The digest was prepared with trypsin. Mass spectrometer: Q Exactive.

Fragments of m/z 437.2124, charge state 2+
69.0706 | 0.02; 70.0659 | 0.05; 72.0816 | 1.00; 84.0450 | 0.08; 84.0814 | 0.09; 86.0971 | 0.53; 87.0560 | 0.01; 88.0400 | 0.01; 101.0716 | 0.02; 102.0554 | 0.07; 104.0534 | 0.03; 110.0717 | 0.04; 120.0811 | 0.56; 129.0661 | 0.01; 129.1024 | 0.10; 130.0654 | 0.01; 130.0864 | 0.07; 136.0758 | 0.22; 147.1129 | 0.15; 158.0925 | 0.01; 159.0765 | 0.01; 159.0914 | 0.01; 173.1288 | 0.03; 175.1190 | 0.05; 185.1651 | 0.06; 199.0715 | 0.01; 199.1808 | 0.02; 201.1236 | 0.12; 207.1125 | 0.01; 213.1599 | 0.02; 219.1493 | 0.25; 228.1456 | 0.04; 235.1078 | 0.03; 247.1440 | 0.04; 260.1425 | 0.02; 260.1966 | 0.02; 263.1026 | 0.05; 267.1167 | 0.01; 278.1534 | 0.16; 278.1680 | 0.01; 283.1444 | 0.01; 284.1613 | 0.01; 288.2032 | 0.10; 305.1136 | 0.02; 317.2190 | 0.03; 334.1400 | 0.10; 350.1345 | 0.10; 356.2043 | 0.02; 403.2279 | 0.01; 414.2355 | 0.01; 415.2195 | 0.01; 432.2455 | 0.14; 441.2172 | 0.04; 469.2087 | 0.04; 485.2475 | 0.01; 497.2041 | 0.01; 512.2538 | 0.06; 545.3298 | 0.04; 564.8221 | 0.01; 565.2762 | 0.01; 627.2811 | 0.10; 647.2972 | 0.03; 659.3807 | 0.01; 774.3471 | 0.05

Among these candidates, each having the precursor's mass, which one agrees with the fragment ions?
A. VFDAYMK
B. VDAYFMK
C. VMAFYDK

Chosen: A (VFDAYMK). The matched b and y ions number 7 for A, 3 for B and 2 for C.

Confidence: 0.99
Labelled peaks: 147.1129 y1 | 278.1534 y2 | 441.2172 y3 | 512.2538 y4 | 627.2811 y5 | 774.3471 y6 | 247.1440 b2 | 129.1024 y1-H2O | 130.0864 y1-NH3 | 260.1425 y2-H2O | 219.1493 a2 | 207.1125 internal-AY-CO | 235.1078 internal-AY | 263.1026 internal-FD | 334.1400 internal-FDA | 350.1345 internal-DAY | 497.2041 internal-FDAY | 72.0816 immonium V | 84.0814 immonium K-NH3 | 88.0400 immonium D | 104.0534 immonium M | 120.0811 immonium F | 136.0758 immonium Y